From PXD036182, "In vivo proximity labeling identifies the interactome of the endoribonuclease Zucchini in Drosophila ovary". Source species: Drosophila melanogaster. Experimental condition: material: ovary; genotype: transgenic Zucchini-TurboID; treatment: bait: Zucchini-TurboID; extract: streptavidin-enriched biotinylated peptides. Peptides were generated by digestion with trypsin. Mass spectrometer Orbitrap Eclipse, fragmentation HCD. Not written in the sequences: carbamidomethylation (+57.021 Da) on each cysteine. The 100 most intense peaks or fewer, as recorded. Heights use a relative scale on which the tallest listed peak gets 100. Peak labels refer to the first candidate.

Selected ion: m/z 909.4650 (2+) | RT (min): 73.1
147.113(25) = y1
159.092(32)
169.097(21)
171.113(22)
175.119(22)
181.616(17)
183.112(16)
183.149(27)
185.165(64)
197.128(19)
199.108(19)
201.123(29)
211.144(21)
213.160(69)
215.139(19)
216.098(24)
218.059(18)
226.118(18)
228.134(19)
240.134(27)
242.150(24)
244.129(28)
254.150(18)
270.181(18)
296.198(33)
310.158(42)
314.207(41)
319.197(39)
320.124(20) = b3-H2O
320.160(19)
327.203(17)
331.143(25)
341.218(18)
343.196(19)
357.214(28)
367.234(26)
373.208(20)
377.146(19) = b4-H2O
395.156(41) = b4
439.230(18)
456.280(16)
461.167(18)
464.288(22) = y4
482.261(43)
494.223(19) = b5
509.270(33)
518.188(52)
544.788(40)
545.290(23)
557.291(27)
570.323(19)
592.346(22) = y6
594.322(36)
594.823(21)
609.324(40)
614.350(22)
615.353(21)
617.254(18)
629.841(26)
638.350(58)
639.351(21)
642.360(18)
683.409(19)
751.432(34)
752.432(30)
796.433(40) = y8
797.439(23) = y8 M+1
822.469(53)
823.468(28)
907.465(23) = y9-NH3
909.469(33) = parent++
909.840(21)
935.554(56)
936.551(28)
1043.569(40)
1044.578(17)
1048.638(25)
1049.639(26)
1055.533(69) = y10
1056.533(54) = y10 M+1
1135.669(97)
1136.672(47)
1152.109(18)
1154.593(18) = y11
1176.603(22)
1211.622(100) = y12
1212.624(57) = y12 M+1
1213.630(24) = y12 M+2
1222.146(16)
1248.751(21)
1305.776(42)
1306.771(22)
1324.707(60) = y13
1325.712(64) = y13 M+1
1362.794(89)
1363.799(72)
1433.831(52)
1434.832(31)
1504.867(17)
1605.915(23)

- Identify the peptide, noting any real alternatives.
  SSYGVLGVMQGFGAAFVK
Match confidence: 99%